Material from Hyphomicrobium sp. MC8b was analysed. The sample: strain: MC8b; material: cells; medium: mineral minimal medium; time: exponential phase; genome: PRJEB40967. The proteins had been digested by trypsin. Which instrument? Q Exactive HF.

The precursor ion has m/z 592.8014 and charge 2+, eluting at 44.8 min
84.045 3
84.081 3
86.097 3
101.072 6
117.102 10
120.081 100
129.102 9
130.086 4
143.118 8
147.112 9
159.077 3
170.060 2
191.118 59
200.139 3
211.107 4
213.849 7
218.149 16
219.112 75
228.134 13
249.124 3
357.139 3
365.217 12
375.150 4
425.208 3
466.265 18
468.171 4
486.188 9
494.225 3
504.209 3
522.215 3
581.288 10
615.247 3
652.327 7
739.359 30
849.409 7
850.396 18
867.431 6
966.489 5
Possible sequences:
  FAVQSADTFAK, probability 0.99
Modifications: none
Elemental formula: C54H81N13O17
Theoretical neutral mass: 1183.5873 Da
Intensity explained: 86%
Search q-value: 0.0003
Order taken from the database: F1-A2, V3-Q4
Ions assigned: 120.081 -> immonium F, 219.112 -> b2, 191.118 -> a2, 739.359 -> y7, 466.265 -> y4, 850.396 -> y8-NH3, 218.149 -> y2, 228.134 -> VQ internal, 365.217 -> y3, 581.288 -> y5, 129.102 -> y1-H2O, 147.112 -> y1, 849.409 -> y8-H2O, 652.327 -> y6, 101.072 -> immonium Q, 966.489 -> y9, 130.086 -> y1-NH3, 375.150 -> SADT internal, 425.208 -> y8-H2O^2, 84.045 -> immonium Q-NH3, 249.124 -> TF internal, 200.139 -> y2-H2O, 84.081 -> immonium K-NH3, 159.077 -> SA internal